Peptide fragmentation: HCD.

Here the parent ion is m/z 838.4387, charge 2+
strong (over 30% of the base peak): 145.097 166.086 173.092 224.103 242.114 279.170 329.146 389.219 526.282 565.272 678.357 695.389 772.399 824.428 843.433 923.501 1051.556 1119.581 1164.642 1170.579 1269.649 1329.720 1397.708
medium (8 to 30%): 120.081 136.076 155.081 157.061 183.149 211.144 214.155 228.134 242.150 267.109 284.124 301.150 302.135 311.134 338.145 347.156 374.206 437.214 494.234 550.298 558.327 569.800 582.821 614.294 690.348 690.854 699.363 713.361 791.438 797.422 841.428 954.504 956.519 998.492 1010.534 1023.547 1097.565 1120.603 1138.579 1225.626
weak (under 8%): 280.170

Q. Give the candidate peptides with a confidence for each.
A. ATSSPLYLAHEVQLF - 0.99

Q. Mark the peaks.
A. 166.086 = y1; 279.170 = y2; 772.399 = y6; 843.433 = y7; 956.519 = y8; 1119.581 = y9; 1329.720 = y11; 173.092 = b2; 347.156 = b4; 1170.579 = b11; 1269.649 = b12; 1397.708 = b13; 699.363 = b13++; 389.219 = y3-H2O; 155.081 = b2-H2O; 242.114 = b3-H2O; 329.146 = b4-H2O; 690.348 = b13-H2O++; 145.097 = a2; 183.149 = internal PL-CO; 211.144 = internal PL; 214.155 = internal QL-CO; 228.134 = internal VQ; 242.150 = internal QL; 267.109 = internal HE; 338.145 = internal AHE; 374.206 = internal PLY; 437.214 = internal AHEV; 494.234 = internal HEVQ; 558.327 = internal PLYLA; 695.389 = internal PLYLAH; 120.081 = immonium F; 136.076 = immonium Y; 690.854 = b13-H2O++ iso1

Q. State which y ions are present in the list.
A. y1, y2, y6, y7, y8, y9 and y11.

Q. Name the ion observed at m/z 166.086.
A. m/z 166.086 is due to y1, that is, the last residue (F), charge 1+.

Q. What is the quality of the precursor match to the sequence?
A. The calculated m/z equals 838.4381; accordingly, the error equals +0.7 ppm.

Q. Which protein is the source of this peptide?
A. Lymphotoxin-alpha (LTA, P01374), residues 124 to 138.